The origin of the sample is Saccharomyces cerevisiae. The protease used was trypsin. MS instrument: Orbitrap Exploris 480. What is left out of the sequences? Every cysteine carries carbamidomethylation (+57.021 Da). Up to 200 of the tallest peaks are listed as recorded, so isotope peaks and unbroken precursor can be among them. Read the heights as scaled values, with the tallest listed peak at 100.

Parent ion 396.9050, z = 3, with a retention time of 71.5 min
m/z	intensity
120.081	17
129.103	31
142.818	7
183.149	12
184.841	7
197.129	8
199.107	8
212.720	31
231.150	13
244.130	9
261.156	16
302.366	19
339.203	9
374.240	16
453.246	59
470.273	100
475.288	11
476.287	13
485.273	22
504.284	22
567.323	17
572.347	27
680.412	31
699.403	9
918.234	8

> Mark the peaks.
261.156 y2 +NK | 374.240 y3 +L | 475.288 y4 +T | 572.347 y5 +P | 504.284 b4 | 129.103 y1-H2O | 244.130 y2-NH3 | 339.203 b3-H2O | 476.287 a4 | 120.081 immonium F

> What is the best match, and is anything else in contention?
KVEFLPTLNK (0.99)

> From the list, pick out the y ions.
y2, y3, y4 and y5.

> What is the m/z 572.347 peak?
Peak at m/z 572.347, assigned y5: the last 5 residues (PTLNK), charge 1+.

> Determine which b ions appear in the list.
b4.

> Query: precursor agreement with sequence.
Calculated m/z: 396.9044; error: +1.5 ppm.